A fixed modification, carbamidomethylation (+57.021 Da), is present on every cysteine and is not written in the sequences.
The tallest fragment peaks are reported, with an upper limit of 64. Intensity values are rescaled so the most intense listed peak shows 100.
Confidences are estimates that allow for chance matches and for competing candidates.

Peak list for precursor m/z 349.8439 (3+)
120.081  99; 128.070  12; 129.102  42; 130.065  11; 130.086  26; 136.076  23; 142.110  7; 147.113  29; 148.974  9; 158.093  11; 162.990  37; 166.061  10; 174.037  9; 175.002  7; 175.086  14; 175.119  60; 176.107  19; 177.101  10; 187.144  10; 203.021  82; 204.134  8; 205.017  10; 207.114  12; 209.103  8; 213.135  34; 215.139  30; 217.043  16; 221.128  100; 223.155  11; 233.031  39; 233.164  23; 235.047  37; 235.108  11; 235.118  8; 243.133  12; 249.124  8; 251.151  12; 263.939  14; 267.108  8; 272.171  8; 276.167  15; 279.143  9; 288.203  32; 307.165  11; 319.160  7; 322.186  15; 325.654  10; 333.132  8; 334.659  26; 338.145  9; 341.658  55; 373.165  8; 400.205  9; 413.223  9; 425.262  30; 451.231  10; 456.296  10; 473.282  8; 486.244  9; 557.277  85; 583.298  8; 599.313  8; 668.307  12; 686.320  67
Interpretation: TFLEGSHTR (99%)
Formula: C45H70N14O15; Theoretical neutral mass: 1046.5145 Da; Error: -4.4 ppm; Intensity explained: 37%; From protein: Centrosomal protein of 128 kDa (CEP128, Q6ZU80); Protein positions: 1028-1036; Taxon: Homo sapiens; Neutral mass: 1046.510 Da; Order not shown by the fragments: T1-F2, G5-S6
Annotated peaks: Imm-F (120.081); y1-NH3 (158.093); y1 (175.119); y3(2+) (207.114); a2 (221.128); b2 (249.124); y2 (276.167); y5(2+) (279.143); y6-H2O(2+) (334.659); y7(2+) (400.205); y3 (413.223); y5 (557.277); y6-H2O (668.307); y6 (686.320)

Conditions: Sample organism: Homo sapiens. Conditions of this sample: run type: fraction series; strain: HEK293; material: cells; dose: 250 µg peptide; fraction: 06. Proteins were cut into peptides with trypsin. Dissociation method: HCD.